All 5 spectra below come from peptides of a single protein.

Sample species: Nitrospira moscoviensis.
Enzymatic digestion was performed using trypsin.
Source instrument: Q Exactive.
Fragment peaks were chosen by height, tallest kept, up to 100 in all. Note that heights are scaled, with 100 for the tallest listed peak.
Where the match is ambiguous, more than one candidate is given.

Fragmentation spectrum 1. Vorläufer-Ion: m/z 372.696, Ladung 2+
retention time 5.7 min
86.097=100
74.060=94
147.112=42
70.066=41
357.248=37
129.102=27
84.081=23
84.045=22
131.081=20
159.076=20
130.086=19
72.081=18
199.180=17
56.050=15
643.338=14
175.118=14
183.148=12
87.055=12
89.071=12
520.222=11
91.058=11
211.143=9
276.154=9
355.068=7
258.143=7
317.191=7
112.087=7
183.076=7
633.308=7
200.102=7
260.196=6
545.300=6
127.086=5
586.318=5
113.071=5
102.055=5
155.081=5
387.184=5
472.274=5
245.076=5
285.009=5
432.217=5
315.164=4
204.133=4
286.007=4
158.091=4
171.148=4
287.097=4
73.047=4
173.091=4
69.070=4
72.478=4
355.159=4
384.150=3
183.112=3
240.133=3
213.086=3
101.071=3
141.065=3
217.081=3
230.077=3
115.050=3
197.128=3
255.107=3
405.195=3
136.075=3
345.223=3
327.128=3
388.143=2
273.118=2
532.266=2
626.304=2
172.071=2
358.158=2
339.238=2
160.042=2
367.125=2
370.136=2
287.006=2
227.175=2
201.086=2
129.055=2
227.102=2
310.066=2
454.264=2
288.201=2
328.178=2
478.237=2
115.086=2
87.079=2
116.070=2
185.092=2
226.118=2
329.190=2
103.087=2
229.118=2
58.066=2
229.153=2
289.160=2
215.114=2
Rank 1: TGNDPLK
Estimated confidence: 0.99
Lower-ranked matches: none
Fragment ions: P immonium 70.066 | a1 74.060 | K-NH3 immonium 84.081 | L/I immonium 86.097 | N immonium 87.055 | y1-H2O 129.102 | y1-NH3 130.086 | a2 131.081 | b2-H2O 141.065 | y1 147.112 | b2 159.076 | internal GN 172.071 | internal PL-CO 183.148 | internal DP-CO 185.092 | internal PL 211.143 | internal DP 213.086 | internal ND 230.077 | b3-H2O 255.107 | y2 260.196 | b3 273.118 | internal GND 287.097 | internal NDP 327.128 | y3-H2O 339.238 | y3 357.248 | b4-H2O 370.136 | internal GNDP 384.150 | b4 388.143 | y4-H2O 454.264 | y4 472.274 | y5 586.318 | y6 643.338

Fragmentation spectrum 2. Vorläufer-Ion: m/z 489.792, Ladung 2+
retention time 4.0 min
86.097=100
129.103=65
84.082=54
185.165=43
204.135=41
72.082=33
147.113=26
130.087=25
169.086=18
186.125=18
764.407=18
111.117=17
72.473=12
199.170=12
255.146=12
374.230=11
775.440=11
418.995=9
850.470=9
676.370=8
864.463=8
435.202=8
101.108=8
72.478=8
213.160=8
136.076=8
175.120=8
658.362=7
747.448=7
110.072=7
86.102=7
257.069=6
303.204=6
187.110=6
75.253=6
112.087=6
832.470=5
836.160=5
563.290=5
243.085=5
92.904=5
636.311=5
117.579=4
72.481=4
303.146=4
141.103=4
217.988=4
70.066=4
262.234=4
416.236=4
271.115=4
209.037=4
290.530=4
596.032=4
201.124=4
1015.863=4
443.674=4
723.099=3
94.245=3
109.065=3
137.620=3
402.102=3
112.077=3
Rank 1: YRDKLVGK
Estimated confidence: 0.99
Lower-ranked matches: none
Fragment ions: V immonium 72.082 | K-NH3 immonium 84.082 | L/I immonium 86.097 | K immonium 101.108 | R-NH3 immonium 112.087 | y1-H2O 129.103 | y1-NH3 130.087 | Y immonium 136.076 | y1 147.113 | y2-H2O 186.125 | y2-NH3 187.110 | y2 204.135 | b2-NH3 303.146 | y3 303.204 | b3 435.202 | b4 563.290 | b5-H2O 658.362 | b5 676.370 | a6 747.448 | b6 775.440 | b7 832.470

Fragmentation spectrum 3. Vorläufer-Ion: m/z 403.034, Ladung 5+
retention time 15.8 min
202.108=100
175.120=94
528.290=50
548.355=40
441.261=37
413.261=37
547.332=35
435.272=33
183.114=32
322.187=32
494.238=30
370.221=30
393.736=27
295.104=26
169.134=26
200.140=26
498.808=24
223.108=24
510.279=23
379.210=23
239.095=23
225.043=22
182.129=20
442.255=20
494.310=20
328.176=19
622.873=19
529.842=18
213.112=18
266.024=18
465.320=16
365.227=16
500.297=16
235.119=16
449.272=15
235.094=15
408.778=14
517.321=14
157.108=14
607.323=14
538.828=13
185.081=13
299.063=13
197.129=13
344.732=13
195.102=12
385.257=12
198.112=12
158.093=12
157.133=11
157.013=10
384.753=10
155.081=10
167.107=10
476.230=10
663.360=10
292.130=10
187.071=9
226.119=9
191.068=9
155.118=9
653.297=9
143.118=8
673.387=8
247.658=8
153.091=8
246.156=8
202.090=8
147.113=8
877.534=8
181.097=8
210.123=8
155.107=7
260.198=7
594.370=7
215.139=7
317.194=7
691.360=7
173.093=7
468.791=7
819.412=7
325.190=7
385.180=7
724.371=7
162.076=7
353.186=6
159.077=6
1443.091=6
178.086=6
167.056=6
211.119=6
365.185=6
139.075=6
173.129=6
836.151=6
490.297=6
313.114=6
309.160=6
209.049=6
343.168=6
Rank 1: RVGGASYQVPVEIRPARR
Estimated confidence: 0.99
Lower-ranked matches: none
Fragment ions: y1-H2O 157.108 | y1-NH3 158.093 | y4+++ 167.107 | y1 175.120 | internal QVP 325.190 | y9+++ 365.227 | b4 370.221 | y6++ 384.753 | a5 413.261 | b5 441.261 | y7++ 449.272 | y8-NH3++ 490.297 | y8++ 498.808 | a6 500.297 | b6-H2O 510.279 | b6 528.290 | y9-NH3++ 538.828 | y9++ 547.332 | a7 663.360 | b7 691.360 | b8 819.412

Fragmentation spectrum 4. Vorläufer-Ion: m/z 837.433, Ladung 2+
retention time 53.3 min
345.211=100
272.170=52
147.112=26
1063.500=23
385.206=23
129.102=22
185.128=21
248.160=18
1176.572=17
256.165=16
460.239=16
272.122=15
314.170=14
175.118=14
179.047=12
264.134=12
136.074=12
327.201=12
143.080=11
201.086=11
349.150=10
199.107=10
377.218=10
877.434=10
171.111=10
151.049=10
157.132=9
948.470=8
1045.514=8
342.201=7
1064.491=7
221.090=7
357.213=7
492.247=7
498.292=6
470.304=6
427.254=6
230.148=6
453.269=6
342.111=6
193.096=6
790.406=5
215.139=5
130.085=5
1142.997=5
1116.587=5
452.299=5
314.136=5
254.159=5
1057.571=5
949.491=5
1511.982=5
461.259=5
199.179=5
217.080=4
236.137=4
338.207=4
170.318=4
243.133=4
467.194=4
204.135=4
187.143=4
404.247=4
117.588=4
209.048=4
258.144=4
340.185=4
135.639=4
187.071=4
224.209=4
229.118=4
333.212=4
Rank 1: LAAELLDASNNTGASVK
Estimated confidence: 0.99
Lower-ranked matches: none
Fragment ions: y1-H2O 129.102 | y1-NH3 130.085 | y1 147.112 | a2 157.132 | b2 185.128 | b3 256.165 | internal ASV 258.144 | internal AAE 272.122 | internal AEL 314.170 | y3 333.212 | internal LLD 342.201 | a4 357.213 | b4 385.206 | y4 404.247 | internal AELL 427.254 | b5 498.292 | y8 790.406 | y9 877.434 | y10 948.470 | y11 1063.500 | y12 1176.572

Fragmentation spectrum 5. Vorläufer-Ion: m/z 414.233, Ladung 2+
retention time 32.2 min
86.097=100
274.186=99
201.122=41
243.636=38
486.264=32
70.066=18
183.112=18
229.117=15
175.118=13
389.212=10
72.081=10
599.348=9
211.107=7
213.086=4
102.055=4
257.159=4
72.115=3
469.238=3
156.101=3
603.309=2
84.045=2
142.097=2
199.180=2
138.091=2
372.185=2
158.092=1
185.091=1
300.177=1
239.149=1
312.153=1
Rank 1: EVLPDVR
Estimated confidence: 0.99
Lower-ranked matches: none
Fragment ions: P immonium 70.066 | V immonium 72.081 | E-H2O immonium 84.045 | L/I immonium 86.097 | a1 102.055 | y1-NH3 158.092 | y1 175.118 | internal PD-CO 185.091 | a2 201.122 | b2-H2O 211.107 | internal PD 213.086 | b2 229.117 | y4++ 243.636 | y2-NH3 257.159 | y2 274.186 | y5++ 300.177 | internal PDV 312.153 | y3-NH3 372.185 | y3 389.212 | y4-NH3 469.238 | y4 486.264 | y5 599.348

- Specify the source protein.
  Small ribosomal subunit protein uS7 (rpsG, A0A0K2G9L3).

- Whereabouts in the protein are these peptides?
  EVLPDVR (11-17), YRDKLVGK (18-25), TGNDPLK (54-60), RVGGASYQVPVEIRPARR (79-96), LAAELLDASNNTGASVK (120-136).

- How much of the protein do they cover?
  Residue count: 57 covered of 156 total (37%).